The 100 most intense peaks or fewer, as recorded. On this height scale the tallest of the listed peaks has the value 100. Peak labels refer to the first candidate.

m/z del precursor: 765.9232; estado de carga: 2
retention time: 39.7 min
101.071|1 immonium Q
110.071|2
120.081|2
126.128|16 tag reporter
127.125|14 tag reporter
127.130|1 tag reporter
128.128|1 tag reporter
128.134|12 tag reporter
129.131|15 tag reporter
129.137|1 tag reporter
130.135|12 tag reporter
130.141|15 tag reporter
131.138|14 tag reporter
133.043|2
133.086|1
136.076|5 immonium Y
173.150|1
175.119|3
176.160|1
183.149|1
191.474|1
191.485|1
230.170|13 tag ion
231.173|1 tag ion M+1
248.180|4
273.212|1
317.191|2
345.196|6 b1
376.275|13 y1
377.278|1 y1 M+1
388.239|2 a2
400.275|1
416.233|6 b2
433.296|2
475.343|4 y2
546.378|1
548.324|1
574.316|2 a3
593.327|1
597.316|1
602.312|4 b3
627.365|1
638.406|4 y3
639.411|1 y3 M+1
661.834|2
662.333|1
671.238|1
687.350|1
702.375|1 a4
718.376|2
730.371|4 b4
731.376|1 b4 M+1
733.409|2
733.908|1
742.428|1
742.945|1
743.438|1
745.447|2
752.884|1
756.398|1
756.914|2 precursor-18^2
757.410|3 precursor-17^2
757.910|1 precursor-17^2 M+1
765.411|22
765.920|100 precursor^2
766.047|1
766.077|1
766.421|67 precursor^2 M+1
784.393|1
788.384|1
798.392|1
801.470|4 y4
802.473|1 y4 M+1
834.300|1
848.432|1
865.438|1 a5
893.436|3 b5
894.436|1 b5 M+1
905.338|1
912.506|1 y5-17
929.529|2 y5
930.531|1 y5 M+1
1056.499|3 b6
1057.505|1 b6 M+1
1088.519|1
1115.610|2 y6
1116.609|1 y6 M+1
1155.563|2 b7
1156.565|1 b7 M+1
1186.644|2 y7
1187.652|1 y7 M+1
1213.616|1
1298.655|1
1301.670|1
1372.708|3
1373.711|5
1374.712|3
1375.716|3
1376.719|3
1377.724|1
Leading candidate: (tmt)-DAWQYYVK(tmt)
Estimated probability: 0.99
Share of listed intensity explained: 80%; Precursor neutral mass: 1529.832 Da

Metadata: Organism of origin: Oceanidesulfovibrio marinus. Recorded for this sample: run type: fraction series; strain: CS1; material: cells. Protein cleavage by trypsin. Run on Q Exactive Plus, fragmented with HCD.